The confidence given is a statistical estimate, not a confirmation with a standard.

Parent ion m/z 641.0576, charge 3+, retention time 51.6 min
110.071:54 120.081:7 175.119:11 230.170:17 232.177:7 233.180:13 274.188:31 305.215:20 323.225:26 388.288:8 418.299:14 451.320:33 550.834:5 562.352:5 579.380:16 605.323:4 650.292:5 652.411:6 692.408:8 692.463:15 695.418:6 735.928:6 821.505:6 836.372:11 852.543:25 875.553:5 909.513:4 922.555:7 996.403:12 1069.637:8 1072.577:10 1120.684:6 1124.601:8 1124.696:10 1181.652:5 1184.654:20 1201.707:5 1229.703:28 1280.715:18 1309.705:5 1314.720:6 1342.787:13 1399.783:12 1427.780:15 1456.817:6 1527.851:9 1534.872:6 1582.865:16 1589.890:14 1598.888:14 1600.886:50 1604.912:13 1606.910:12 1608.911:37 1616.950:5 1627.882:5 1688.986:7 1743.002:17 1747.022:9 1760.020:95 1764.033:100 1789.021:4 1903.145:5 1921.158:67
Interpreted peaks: F immonium at 120.081; cleaved tag at 305.215; y1 at 451.320; b4++ at 550.834; y2-NH3 at 562.352; y2 at 579.380; y3 at 692.463; b7++ at 735.928; y4 at 821.505; b2 at 852.543; y5 at 922.555; y7 at 1184.654; a5 at 1201.707; b5 at 1229.703; b6 at 1342.787; precursor at 1921.158
Leading candidate: [TMTpro]-K[TMTpro]DFTELQK[TMTpro] (prob. 99%)
Chemical formula: C69[13C]21H148N14[15N]6O24
Theoretical neutral mass: 1920.1502 Da
Intensity explained: 27%
Bonds covered: 7 of 7
Taxon: Rattus norvegicus
Precursor neutral mass: 1920.151 Da

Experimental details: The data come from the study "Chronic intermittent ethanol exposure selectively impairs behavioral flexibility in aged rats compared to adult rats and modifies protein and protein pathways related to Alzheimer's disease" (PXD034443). Sample: Rattus norvegicus. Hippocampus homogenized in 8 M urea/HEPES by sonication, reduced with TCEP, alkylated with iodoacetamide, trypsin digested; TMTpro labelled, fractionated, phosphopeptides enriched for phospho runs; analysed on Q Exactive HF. The sample: material: hippocampus; time: aged (70 weeks old at start); tmt mix: ethanol gavage and water gavage rats; fraction: 9. Protein digestion was performed with trypsin. The mass spectrometer was Q Exactive HF.